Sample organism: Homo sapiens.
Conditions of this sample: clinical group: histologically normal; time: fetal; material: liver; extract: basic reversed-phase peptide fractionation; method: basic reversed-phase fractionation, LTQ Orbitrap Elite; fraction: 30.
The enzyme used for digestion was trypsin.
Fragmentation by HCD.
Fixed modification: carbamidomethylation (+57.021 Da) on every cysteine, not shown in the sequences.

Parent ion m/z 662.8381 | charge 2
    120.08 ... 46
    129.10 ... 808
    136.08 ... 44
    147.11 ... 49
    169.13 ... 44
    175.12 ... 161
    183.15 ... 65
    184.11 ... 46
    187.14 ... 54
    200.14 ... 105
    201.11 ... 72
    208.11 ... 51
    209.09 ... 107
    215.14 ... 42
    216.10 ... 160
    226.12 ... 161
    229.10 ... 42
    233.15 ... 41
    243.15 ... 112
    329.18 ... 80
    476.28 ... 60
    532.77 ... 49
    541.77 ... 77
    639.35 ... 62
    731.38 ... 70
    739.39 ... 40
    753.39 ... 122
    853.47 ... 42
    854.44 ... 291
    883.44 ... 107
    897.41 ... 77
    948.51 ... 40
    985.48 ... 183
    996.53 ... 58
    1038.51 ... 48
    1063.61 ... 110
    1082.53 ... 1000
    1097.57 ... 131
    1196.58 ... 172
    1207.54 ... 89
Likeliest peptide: KNPMTNYTTVR (confidence 99%)
Bond coverage: 8 of 10
Species: Homo sapiens
Precursor neutral mass: 1323.662 Da
Fragment ions:
    120.08 ... 46 (n/a)
    129.10 ... 808 (n/a)
    136.08 ... 44 (imm Y)
    147.11 ... 49 (n/a)
    169.13 ... 44 (n/a)
    175.12 ... 161 (y1)
    183.15 ... 65 (n/a)
    184.11 ... 46 (n/a)
    187.14 ... 54 (n/a)
    200.14 ... 105 (n/a)
    201.11 ... 72 (internal PM-CO)
    208.11 ... 51 (n/a)
    209.09 ... 107 (n/a)
    215.14 ... 42 (n/a)
    216.10 ... 160 (internal TN)
    226.12 ... 161 (b2-NH3)
    229.10 ... 42 (internal PM)
    233.15 ... 41 (n/a)
    243.15 ... 112 (b2)
    329.18 ... 80 (n/a)
    476.28 ... 60 (y4)
    532.77 ... 49 (y9-H2O²⁺)
    541.77 ... 77 (y9²⁺)
    639.35 ... 62 (y5)
    731.38 ... 70 (n/a)
    739.39 ... 40 (n/a)
    753.39 ... 122 (y6)
    853.47 ... 42 (n/a)
    854.44 ... 291 (y7)
    883.44 ... 107 (n/a)
    897.41 ... 77 (n/a)
    948.51 ... 40 (n/a)
    985.48 ... 183 (y8)
    996.53 ... 58 (n/a)
    1038.51 ... 48 (n/a)
    1063.61 ... 110 (n/a)
    1082.53 ... 1000 (y9)
    1097.57 ... 131 (n/a)
    1196.58 ... 172 (y10)
    1207.54 ... 89 (n/a)